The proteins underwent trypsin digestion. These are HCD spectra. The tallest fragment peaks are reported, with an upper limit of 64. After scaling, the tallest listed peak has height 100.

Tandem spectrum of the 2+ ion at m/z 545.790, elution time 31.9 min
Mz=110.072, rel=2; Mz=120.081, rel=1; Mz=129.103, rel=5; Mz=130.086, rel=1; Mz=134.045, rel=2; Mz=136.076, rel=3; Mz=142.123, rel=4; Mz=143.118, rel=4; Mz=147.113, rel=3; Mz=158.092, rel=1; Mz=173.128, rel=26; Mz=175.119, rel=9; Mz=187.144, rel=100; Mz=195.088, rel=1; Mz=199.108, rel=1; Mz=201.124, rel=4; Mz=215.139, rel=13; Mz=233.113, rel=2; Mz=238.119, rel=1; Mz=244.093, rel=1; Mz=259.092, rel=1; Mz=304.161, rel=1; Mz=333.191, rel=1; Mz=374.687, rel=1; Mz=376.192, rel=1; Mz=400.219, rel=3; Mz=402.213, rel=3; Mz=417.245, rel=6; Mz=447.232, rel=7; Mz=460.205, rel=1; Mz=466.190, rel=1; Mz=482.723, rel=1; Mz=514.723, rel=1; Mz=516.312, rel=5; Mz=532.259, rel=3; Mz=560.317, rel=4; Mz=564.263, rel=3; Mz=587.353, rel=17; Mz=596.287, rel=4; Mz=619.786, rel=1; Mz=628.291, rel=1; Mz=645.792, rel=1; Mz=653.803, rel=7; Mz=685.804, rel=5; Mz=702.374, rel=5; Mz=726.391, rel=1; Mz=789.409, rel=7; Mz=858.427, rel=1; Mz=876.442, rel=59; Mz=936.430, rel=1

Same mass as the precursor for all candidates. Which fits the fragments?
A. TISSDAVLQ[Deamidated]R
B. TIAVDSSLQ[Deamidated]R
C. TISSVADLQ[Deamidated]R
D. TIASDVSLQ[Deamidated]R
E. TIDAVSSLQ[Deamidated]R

Best fit: A
Matched b and y ions by option: 9 for A, 5 for B, 7 for C, 5 for D and 5 for E.

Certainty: 99%
Matched peaks: y_1-NH3 (158.092) | IS-CO internal (173.128) | y_1 (175.119) | a_2 (187.144) | IS internal (201.124) | b_2 (215.139) | y_2 (304.161) | y_3-NH3 (400.219) | y_3 (417.245) | y_4 (516.312) | y_5 (587.353) | y_6 (702.374) | y_7 (789.409) | y_8-H2O (858.427) | y_8 (876.442)